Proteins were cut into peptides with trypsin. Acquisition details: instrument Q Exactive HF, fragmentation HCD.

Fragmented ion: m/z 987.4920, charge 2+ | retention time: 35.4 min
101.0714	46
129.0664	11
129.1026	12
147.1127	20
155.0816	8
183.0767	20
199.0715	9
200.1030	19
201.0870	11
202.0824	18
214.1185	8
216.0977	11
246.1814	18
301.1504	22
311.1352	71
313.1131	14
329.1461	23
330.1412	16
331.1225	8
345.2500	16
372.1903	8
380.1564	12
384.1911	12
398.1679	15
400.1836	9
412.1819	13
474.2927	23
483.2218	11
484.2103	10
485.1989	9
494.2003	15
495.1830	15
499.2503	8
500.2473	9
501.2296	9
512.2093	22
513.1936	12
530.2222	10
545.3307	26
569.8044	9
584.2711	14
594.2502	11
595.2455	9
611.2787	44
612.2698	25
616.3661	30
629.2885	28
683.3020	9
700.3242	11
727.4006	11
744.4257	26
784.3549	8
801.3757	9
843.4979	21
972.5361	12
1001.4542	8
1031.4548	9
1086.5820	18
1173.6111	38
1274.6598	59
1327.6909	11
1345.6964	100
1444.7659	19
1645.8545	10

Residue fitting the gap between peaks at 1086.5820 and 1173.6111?
Delta = 87.0291; match: serine (S) (residue mass 87.0320).

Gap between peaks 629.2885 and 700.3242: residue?
That is a gap of 71.0357, so it matches alanine (A) (residue mass 71.0371).

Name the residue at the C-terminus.
Residue: lysine (K).

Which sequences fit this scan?
EAQSNVATSNEVQAAEVVK
How sure: 0.99

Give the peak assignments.
147.1127,y1 +K
246.1814,y2 +V
345.2500,y3 +V
474.2927,y4 +E
545.3307,y5 +A
616.3661,y6 +A
744.4257,y7 +Q
843.4979,y8 +V
972.5361,y9 +E
1086.5820,y10 +N
1173.6111,y11 +S
1274.6598,y12 +T
1345.6964,y13 +A
1444.7659,y14 +V
1645.8545,y16 +SN
201.0870,b2 +EA
329.1461,b3 +Q
530.2222,b5 +SN
629.2885,b6 +V
700.3242,b7 +A
801.3757,b8 +T
129.1026,y1-H2O
727.4006,y7-NH3
1327.6909,y13-H2O
183.0767,b2-H2O
311.1352,b3-H2O
398.1679,b4-H2O
512.2093,b5-H2O
513.1936,b5-NH3
611.2787,b6-H2O
683.3020,b7-NH3
784.3549,b8-NH3
301.1504,a3
200.1030,int. AQ
202.0824,int. SN
214.1185,int. NV
216.0977,int. QS
313.1131,int. SNE-H2O
330.1412,int. QSN
331.1225,int. SNE
372.1903,int. SNVA
400.1836,int. QAAE
101.0714,Imm-Q

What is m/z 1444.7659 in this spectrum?
The peak at m/z 1444.7659 comes from y14, that is, the last 14 residues (VATSNEVQAAEVVK), charge 1+.

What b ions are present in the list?
b2, b3, b5, b6, b7 and b8.

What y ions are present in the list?
y1, y2, y3, y4, y5, y6, y7, y8, y9, y10, y11, y12, y13, y14 and y16.